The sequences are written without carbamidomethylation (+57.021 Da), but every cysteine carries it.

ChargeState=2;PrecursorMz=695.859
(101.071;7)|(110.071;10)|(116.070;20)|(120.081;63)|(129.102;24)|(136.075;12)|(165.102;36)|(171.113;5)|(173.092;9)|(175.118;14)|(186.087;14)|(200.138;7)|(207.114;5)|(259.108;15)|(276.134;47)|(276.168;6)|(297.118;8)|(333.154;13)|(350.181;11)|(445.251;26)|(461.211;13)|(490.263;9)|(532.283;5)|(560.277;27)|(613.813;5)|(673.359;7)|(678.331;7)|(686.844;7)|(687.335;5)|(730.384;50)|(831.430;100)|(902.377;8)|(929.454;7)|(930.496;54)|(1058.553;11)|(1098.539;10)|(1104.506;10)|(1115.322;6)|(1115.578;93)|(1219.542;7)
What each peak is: 175.118 y1 +R; 445.251 y4 +GNV; 673.359 y6 +ID; 730.384 y7 +G; 930.496 y9 +VT; 1058.553 y10 +Q; 1115.578 y11 +G; 276.134 b2 +FQ; 333.154 b3 +G; 461.211 b4 +Q; 560.277 b5 +V; 831.430 b8 +TGI; 1098.539 y11-17; 613.813 y12-17(2+); 259.108 b2-17; 532.283 a5; 686.844 p-18(2+); 687.335 p-17(2+); 171.113 GI internal; 186.087 QG internal; 101.071 immonium Q; 120.081 immonium F
Ranked matches:
* FQGQVTGIDGNVR, firm, 99%
Modified residues: none; Molecular formula: C59H95N19O20; Calculated monoisotopic mass: 1389.7001 Da; Intensity explained: 74%; Bond coverage: 9 of 12; Measured neutral mass: 1389.703 Da; Residues the ladder does not order: F1-Q2, G10-V12

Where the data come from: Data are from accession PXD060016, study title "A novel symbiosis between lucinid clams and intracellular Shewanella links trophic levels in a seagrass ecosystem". Experimental condition: organism: Loripes orbiculatus with symbionts (Candidatus Thiodiazotropha taylori, Shewanella sp.); material: gill tissue; setting: intertidal seagrass sediment. Proteolysis was carried out with trypsin. Spectra were recorded on Q Exactive HF using HCD fragmentation.